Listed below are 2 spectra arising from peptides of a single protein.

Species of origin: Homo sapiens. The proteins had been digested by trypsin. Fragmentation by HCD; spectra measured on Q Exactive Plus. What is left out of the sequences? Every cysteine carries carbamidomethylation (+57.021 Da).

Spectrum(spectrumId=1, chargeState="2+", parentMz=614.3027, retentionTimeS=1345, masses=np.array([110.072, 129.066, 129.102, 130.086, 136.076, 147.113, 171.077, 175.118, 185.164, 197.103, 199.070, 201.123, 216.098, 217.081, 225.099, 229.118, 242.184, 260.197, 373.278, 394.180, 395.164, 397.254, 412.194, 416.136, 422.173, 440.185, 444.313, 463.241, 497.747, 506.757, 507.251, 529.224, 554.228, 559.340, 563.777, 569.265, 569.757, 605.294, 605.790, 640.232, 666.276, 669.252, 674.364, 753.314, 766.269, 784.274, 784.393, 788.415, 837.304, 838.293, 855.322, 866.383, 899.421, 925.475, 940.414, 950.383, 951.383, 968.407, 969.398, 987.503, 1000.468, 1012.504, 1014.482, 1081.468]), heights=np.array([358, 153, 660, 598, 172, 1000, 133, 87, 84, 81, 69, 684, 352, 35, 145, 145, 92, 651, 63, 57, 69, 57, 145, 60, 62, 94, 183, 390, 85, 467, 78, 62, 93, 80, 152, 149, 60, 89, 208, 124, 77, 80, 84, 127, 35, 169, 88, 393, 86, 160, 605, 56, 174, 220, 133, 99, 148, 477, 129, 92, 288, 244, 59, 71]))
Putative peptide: TNSHNDDALLK (99%)
Peak identities:
- 147.113: y1
- 260.197: y2
- 373.278: y3
- 444.313: y4
- 559.340: y5
- 674.364: y6
- 788.415: y7
- 925.475: y8
- 463.241: y8^2+
- 1012.504: y9
- 506.757: y9^2+
- 563.777: y10^2+
- 216.098: b2
- 440.185: b4
- 554.228: b5
- 669.252: b6
- 784.274: b7
- 855.322: b8
- 968.407: b9
- 129.102: y1-18
- 130.086: y1-17
- 242.184: y2-18
- 497.747: y9-18^2+
- 199.070: b2-17
- 422.173: b4-18
- 766.269: b7-18
- 837.304: b8-18
- 838.293: b8-17
- 950.383: b9-18
- 951.383: b9-17
- 412.194: a4
- 940.414: a9
- 605.294: prec-18^2+
- 605.790: prec-17^2+
- 197.103: int SH-28
- 225.099: int SH
- 110.072: H immonium

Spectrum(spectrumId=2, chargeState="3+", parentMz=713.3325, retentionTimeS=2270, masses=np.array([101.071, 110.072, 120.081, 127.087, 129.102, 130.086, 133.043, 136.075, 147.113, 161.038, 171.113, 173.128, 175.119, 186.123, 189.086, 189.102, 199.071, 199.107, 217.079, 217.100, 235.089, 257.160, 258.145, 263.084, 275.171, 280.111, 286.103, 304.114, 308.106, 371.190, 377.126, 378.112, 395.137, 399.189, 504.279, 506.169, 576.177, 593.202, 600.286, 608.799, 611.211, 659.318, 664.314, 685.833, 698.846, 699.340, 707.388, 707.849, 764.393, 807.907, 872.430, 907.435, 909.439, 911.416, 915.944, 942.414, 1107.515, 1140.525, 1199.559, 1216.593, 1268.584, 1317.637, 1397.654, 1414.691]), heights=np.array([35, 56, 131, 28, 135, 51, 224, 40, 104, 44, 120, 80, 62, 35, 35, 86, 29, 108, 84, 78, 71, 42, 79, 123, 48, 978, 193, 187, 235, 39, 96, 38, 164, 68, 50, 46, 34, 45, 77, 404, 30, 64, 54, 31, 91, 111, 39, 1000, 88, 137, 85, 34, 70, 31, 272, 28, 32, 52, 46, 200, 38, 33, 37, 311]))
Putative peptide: CFSESIPTPSNREETQQK (99%)
Peak identities:
- 147.113: y1
- 275.171: y2
- 504.279: y4
- 1216.593: y10
- 608.799: y10^2+
- 1317.637: y11
- 659.318: y11^2+
- 1414.691: y12
- 707.849: y12^2+
- 764.393: y13^2+
- 807.907: y14^2+
- 872.430: y15^2+
- 915.944: y16^2+
- 308.106: b2
- 395.137: b3
- 611.211: b5
- 129.102: y1-18
- 130.086: y1-17
- 257.160: y2-18
- 258.145: y2-17
- 1199.559: y10-17
- 600.286: y10-17^2+
- 1397.654: y12-17
- 698.846: y12-18^2+
- 699.340: y12-17^2+
- 907.435: y16-17^2+
- 377.126: b3-18
- 506.169: b4-18
- 593.202: b5-18
- 133.043: a1
- 280.111: a2
- 171.113: int PT-28
- 199.107: int PT
- 286.103: int SES-18
- 304.114: int SES
- 101.071: Q immonium
- 120.081: F immonium

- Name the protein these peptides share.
  Somatotropin (GH1, P01241).

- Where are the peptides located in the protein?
  CFSESIPTPSNREETQQK (79-96), TNSHNDDALLK (174-184).

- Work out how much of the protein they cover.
  The sequence coverage is 29 of 217 residues, equal to 13%.